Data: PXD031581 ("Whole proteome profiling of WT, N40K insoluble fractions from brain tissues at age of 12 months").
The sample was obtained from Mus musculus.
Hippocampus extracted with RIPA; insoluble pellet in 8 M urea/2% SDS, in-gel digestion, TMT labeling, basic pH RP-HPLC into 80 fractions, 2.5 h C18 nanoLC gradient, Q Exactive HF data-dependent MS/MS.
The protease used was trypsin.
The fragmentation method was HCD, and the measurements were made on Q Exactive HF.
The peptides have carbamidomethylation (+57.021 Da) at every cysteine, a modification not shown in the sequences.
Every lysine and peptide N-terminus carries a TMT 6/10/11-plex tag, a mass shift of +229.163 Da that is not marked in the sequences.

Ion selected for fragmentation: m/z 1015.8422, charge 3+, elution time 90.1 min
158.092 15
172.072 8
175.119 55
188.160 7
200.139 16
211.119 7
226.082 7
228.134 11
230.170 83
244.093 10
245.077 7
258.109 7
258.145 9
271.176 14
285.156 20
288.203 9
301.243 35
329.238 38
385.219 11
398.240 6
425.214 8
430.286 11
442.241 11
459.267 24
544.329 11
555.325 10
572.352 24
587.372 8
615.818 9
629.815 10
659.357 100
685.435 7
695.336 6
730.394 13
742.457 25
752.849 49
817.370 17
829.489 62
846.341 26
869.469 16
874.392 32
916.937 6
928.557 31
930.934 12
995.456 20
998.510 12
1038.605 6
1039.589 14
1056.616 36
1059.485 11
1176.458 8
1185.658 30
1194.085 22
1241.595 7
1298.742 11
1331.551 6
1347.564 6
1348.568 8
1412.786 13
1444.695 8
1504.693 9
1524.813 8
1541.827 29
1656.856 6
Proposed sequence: VTNDARENEMDENLEQVSGIIGNLR, probability 0.99
Precursor mass error: +0.4 ppm | Cleavages seen: 20 of 24 | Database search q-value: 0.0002 | Organism: Mus musculus | Residues whose order the peaks leave open: R6-E9, G22-N23
Fragment annotation: 175.119 [y1] | 288.203 [y2] | 459.267 [y4] | 572.352 [y5] | 685.435 [y6] | 742.457 [y7] | 829.489 [y8] | 928.557 [y9] | 1056.616 [y10] | 1185.658 [y11] | 1298.742 [y12] | 1412.786 [y13] | 1541.827 [y14] | 1656.856 [y15] | 1194.085 [y21(2+)] | 329.238 [b1] | 430.286 [b2] | 544.329 [b3] | 659.357 [b4] | 730.394 [b5] | 629.815 [b9(2+)] | 695.336 [b10(2+)] | 1504.693 [b11] | 752.849 [b11(2+)] | 817.370 [b12(2+)] | 874.392 [b13(2+)] | 930.934 [b14(2+)] | 995.456 [b15(2+)] | 1059.485 [b16(2+)] | 158.092 [y1-NH3] | 271.176 [y2-NH3] | 385.219 [y3-NH3] | 442.241 [y4-NH3] | 555.325 [y5-NH3] | 1038.605 [y10-H2O] | 1039.589 [y10-NH3] | 1524.813 [y14-NH3] | 869.469 [b6-NH3] | 998.510 [b7-NH3] | 1241.595 [b9-NH3] | 301.243 [a1] | 172.072 [int(GN)] | 200.139 [int(NL-CO)] | 226.082 [int(EN-H2O)] | 228.134 [int(NL)] | 244.093 [int(EN)] | 245.077 [int(DE)] | 258.109 [int(EQ)] | 258.145 [int(SGI)] | 285.156 [int(IGN)] | 398.240 [int(IIGN)] | 230.170 [whole tag]